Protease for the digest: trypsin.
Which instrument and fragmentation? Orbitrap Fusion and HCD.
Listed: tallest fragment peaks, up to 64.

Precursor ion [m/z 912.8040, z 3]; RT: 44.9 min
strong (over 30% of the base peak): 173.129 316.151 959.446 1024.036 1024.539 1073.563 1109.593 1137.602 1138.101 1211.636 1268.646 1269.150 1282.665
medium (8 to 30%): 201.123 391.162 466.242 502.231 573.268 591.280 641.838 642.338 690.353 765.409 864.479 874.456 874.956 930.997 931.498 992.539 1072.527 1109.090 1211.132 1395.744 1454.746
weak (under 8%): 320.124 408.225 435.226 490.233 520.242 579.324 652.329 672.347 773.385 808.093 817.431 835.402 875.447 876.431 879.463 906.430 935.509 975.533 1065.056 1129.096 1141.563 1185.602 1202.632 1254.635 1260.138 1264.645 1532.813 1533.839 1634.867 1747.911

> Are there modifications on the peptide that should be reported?
No, there is none to report.

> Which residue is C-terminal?
Lysine, symbol K.

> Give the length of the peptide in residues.
25 residues.

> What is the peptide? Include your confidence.
SLDFGAVWINTHIPIIGEMPHGGFK, secure

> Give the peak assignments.
y4 (408.225) | y6 (642.338) | y7 (773.385) | y9 (959.446) | y10 (1072.527) | y11 (1185.602) | y12 (1282.665) | y12^2 (641.838) | y13 (1395.744) | y14 (1532.813) | y15^2 (817.431) | y16 (1747.911) | y16^2 (874.456) | y17^2 (930.997) | y18^2 (1024.036) | y19^2 (1073.563) | y20^2 (1109.090) | y21^2 (1137.602) | y22^2 (1211.132) | y23^2 (1268.646) | b2 (201.123) | b3 (316.151) | b5 (520.242) | b6 (591.280) | b7 (690.353) | b8 (876.431) | b13 (1454.746) | y12-H2O (1264.645) | y19-NH3^2 (1065.056) | y21-NH3^2 (1129.096) | y22-NH3^2 (1202.632) | y23-NH3^2 (1260.138) | b5-H2O (502.231) | b6-H2O (573.268) | a2 (173.129) | int. DFG (320.124) | int. DFGA (391.162) | int. INTH (466.242) | y16^2 iso1 (874.956) | y17^2 iso1 (931.498) | y18^2 iso1 (1024.539) | y20^2 iso1 (1109.593) | y21^2 iso1 (1138.101) | y22^2 iso1 (1211.636) | y23^2 iso1 (1269.150)

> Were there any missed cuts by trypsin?
The peptide contains none.